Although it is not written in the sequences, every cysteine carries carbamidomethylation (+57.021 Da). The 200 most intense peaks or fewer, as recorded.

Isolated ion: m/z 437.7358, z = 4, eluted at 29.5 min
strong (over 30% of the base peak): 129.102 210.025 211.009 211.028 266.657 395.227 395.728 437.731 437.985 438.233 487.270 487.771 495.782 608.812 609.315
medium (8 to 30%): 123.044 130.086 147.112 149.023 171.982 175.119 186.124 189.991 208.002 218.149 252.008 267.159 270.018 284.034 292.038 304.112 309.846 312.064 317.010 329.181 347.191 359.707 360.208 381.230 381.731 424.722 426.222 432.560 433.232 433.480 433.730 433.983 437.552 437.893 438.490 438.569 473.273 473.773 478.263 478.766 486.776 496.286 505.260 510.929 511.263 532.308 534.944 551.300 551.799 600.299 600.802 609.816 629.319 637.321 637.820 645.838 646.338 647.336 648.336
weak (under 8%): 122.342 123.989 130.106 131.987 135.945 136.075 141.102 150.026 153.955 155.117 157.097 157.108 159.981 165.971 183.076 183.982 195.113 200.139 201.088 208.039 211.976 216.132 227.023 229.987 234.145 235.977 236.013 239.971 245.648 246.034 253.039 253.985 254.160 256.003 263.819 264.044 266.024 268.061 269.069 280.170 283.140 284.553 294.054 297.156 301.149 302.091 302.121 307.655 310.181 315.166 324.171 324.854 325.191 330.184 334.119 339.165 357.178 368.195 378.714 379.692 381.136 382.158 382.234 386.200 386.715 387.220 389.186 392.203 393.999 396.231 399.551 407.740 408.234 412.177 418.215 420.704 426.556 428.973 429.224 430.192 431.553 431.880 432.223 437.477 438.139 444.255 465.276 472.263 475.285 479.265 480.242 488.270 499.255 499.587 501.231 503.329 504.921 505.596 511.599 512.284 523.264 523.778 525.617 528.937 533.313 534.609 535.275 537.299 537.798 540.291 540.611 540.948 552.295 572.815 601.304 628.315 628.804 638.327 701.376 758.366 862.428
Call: RPRPPNAPSQDGKEAK [0.99]
Formula: C73H122N26O24
Theoretical neutral mass: 1746.9125 Da
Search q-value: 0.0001
Protein's organism: Homo sapiens
Neutral mass: 1746.914 Da
Order taken from the database: R1-P2, R3-N6
Explained peaks: y1-18 (129.102), y1-17 (130.086), y1-18 M+1 (130.106), y1 (147.112), EA-18 internal (183.076), GK internal (186.124), PP internal (195.113), y2-18 (200.139), EA internal (201.088), y2 (218.149), b4-17(2+) (245.648), b2 (254.160), b7(3+) (263.819), y5(2+) (266.657), y5(2+) M+1 (267.159), PNA internal (283.140), DGK internal (301.149), y6-18(2+) (315.166), y6(2+) (324.171), y3-18 (329.181), y3-18 M+1 (330.184), y3 (347.191), b6(2+) (359.707), b6(2+) M+1 (360.208), GKEA internal (386.200), b7-17(2+) (386.715), b7-17(2+) M+1 (387.220), b7(2+) (395.227), b7(2+) M+1 (395.728), b7(2+) M+2 (396.231), DGKE internal (430.192), precursor-18(4+) (433.232), precursor-17(4+) (433.480), precursor-17(4+) M+1 (433.730), precursor-17(4+) M+2 (433.983), precursor(4+) (437.731), precursor(4+) M+1 (437.985), precursor(4+) M+2 (438.233), y4 (475.285), b9-18(2+) (478.263), b9-18(2+) M+1 (478.766), b9-18(2+) M+2 (479.265), y9(2+) (480.242), b9(2+) (487.270), b9(2+) M+1 (487.771), b9(2+) M+2 (488.270), b14(3+) (510.929), b14(3+) M+1 (511.263), b14(3+) M+2 (511.599), y5 (532.308), y5 M+1 (533.313), b15(3+) (534.609), b15(3+) M+1 (534.944), b15(3+) M+2 (535.275), b10(2+) (551.300), b10(2+) M+1 (551.799), b11-17(2+) (600.299), b11-17(2+) M+1 (600.802), b11-17(2+) M+2 (601.304), b11(2+) (608.812), b11(2+) M+1 (609.315), b11(2+) M+2 (609.816), b12-18(2+) (628.315), b12-17(2+) (628.804), y6-18 (629.319), b12(2+) (637.321), b12(2+) M+1 (637.820), b12(2+) M+2 (638.327), y6 (647.336), y6 M+1 (648.336), b13(2+) (701.376), y7-17 (758.366), y8 (862.428)

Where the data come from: Species listed for the study: Homo sapiens and Mus musculus. Cleaved with trypsin. Acquisition was done on Q Exactive.